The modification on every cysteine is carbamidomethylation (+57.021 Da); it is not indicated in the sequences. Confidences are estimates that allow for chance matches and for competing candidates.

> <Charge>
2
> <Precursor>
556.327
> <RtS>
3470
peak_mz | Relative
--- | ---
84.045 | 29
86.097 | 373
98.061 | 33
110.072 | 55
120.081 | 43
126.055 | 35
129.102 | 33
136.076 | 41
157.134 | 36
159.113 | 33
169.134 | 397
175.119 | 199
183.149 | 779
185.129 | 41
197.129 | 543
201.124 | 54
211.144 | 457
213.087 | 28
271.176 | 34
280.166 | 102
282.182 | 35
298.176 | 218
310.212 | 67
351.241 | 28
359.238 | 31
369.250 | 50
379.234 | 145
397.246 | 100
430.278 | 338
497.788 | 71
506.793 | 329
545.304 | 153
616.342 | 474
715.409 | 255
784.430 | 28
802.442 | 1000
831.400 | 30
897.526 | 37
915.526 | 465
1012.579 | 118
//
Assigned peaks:
* 175.119 = y1
* 359.238 = y3
* 430.278 = y4
* 545.304 = y5
* 616.342 = y6
* 715.409 = y7
* 802.442 = y8
* 915.526 = y9
* 1012.579 = y10
* 506.793 = y10^2
* 197.129 = b2
* 310.212 = b3
* 397.246 = b4
* 271.176 = y2-NH3
* 784.430 = y8-H2O
* 497.788 = y10-H2O^2
* 379.234 = b4-H2O
* 169.134 = a2
* 369.250 = a4
* 157.134 = int. AI-CO
* 183.149 = int. PL-CO
* 185.129 = int. AI
* 201.124 = int. LS
* 211.144 = int. PL
* 280.166 = int. PLS-H2O
* 298.176 = int. PLS
* 86.097 = immonium L/I
Leading candidate: VPLSVADAAIR - 0.99
PTMs: none; Molecular formula: C49H86N14O15; Matched intensity: 94%; Bonds covered: 9 of 10; Order not shown by the fragments: A9-I10

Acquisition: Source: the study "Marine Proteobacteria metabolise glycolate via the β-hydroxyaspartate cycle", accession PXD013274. Taxon: Paracoccus denitrificans PD1222. Sample details: strain: PD1222; material: cells; time: mid-exponential phase; extract: SDS lysate, tryptic peptides (SP3). The proteins underwent trypsin digestion. Analysis was carried out on Q Exactive.